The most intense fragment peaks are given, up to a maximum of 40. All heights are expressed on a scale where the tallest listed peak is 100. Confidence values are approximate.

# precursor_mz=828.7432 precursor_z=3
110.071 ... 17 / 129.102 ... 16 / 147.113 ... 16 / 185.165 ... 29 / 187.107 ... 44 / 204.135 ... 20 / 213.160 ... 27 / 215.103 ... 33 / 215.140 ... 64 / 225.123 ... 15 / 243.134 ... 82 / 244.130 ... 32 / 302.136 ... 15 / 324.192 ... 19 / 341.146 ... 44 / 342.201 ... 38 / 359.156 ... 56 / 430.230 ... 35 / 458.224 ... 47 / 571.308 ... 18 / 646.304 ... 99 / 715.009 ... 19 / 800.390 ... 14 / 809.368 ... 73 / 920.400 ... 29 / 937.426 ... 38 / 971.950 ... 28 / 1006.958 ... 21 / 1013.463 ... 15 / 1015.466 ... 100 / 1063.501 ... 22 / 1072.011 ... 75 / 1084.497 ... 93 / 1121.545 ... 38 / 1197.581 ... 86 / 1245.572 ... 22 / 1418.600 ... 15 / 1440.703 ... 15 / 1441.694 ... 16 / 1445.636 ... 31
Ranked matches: {"ELVLSNNDFHEAGIHTLC(+45.99)QGLK": "90%"}
Modifications: methylthio (MMTS) blocking on C18 | Chemical formula: C107H170N30O34S2 | Precursor error: +5.7 ppm | Share of listed intensity explained: 48% | Protein's organism: Rattus norvegicus | Precursor neutral mass: 2483.208 Da | Order not fixed by the main ion series: E1-L2, N6-D8, F9-Q19, G20-L21
Fragment assignments: y18 2+ (1015.466) | b19 2+ (1084.497) | b2 (243.134) | y19 2+ (1072.011) | a2 (215.140) | b3 (342.201) | y20 2+ (1121.545) | int. LV-CO (185.165) | y17 2+ (971.950) | int. LV (213.160) | y19-NH3 2+ (1063.501) | y18-NH3 2+ (1006.958) | y19 3+ (715.009) | b3-H2O (324.192) | Imm-H (110.071) | y1 (147.113) | y1-H2O (129.102) | b2-H2O (225.123) | y14 2+ (800.390)
Probably mixed in: DVSGVLFQYPDTEGK [z=2] - y2 (204.135) | b2 (215.103) | b3 (302.136) | b4 (359.156) | b5 (458.224) | b6 (571.308) | y6 (646.304) | y7 (809.368) | y8 (937.426) | y10 (1197.581) | y13 (1440.703)

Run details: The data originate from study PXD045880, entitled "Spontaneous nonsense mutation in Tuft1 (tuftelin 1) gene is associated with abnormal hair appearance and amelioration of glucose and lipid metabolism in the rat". The sample under study is from Rattus norvegicus. The digest was prepared with trypsin. The instrument was Orbitrap Exploris 480, and the fragmentation method was HCD.